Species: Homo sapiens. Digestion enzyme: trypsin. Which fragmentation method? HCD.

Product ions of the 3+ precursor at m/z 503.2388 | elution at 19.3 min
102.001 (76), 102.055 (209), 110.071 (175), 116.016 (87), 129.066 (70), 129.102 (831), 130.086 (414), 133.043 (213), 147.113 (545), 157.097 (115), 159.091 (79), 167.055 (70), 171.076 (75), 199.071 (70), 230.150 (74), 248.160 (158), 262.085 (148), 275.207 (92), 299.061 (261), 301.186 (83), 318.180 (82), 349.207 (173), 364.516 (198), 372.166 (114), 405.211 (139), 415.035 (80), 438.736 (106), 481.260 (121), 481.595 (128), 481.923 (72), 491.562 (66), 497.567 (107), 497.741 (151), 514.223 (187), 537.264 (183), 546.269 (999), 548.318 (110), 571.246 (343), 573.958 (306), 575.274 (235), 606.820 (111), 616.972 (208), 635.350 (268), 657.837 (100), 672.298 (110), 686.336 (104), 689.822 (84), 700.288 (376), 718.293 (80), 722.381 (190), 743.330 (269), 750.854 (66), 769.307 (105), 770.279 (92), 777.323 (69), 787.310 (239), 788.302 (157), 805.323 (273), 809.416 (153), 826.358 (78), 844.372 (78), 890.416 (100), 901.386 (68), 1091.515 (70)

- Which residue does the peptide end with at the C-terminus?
  Lysine, symbol K.

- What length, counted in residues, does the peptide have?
  It has 13 residues.

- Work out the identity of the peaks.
  102.06	imm. E
129.10	y1-H2O+
130.09	y1-NH3+
147.11	y1+
159.09	imm. W
275.21	y2+
318.18	y5++
405.21	y7++
497.57	prec-NH3+++
548.32	y4+
635.35	y5+
672.30	b12-H2O++
722.38	y6+
769.31	b7-NH3+
809.42	y7+
1091.52	y10-H2O+

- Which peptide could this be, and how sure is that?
  (ac)-ARENGESSSSWKK
Match confidence: probable, 90%
Runners-up: none close